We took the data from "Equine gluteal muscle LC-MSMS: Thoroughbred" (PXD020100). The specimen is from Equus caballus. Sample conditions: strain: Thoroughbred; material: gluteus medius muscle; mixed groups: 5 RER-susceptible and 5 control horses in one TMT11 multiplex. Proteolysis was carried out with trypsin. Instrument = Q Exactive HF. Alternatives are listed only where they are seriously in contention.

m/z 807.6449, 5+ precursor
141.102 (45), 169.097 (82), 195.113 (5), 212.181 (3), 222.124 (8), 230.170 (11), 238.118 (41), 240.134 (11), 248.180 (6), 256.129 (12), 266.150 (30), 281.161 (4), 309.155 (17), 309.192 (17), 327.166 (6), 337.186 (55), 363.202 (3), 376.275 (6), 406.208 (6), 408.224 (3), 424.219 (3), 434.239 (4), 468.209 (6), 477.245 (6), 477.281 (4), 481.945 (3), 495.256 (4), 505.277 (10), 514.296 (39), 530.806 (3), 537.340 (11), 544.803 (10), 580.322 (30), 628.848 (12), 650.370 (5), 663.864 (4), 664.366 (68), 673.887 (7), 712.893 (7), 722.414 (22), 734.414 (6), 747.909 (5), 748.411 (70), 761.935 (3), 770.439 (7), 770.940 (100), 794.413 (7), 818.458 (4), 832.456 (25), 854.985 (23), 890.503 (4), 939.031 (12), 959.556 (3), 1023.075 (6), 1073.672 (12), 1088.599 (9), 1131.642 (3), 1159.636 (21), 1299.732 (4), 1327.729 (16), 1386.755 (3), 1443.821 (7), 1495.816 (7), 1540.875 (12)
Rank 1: (tmt)-K(tmt)EENEAPAPAPAPASAPAPAPAPPSGEPNK(tmt)EK(tmt) (prob. 99%)
Modified residues: a TMT 6/10/11-plex tag on the N-terminus, a TMT 6/10/11-plex tag on K1, a TMT 6/10/11-plex tag on K30 and a TMT 6/10/11-plex tag on K32; Elemental formula: C168[13C]16H293N41[15N]4O55; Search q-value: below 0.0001; Protein: Myosin-binding protein C, slow-type (MYBPC1, A0A3Q2L3W6); Protein positions: 7-38; Taxon: Equus caballus; Measured neutral mass: 4033.188 Da; Residues whose order the peaks leave open: K1-N4, P11-A12, P13-A16, P17-A18, P21-A22, S25-E27, P28-E31
Identified fragments: 141.102 -> int. AP-CO; 169.097 -> int. AP; 195.113 -> int. PP; 230.170 -> intact tag; 238.118 -> int. PAS-H2O; 240.134 -> int. APA; 256.129 -> int. PAS; 266.150 -> int. PAP; 327.166 -> int. APAS; 337.186 -> int. APAP; 363.202 -> int. PAPP; 376.275 -> y1; 424.219 -> int. PAPAS; 434.239 -> int. PAPAP; 468.209 -> int. PPSGE; 481.945 -> y9³⁺; 495.256 -> int. PAPASA; 505.277 -> int. PAPAPA; 514.296 -> y10³⁺; 537.340 -> y5²⁺; 544.803 -> b5²⁺; 580.322 -> b6²⁺; 628.848 -> b7²⁺; 664.366 -> b8²⁺; 673.887 -> y8²⁺; 712.893 -> b9²⁺; 722.414 -> y9²⁺; 748.411 -> b10²⁺; 761.935 -> y10-H2O²⁺; 770.940 -> y10²⁺; 832.456 -> b12²⁺; 854.985 -> y12²⁺; 890.503 -> y13²⁺; 939.031 -> y14²⁺; 959.556 -> b4; 1023.075 -> y16²⁺; 1073.672 -> y5; 1088.599 -> b5; 1131.642 -> a6; 1159.636 -> b6; 1299.732 -> a8; 1327.729 -> b8; 1443.821 -> y9; 1495.816 -> b10; 1540.875 -> y10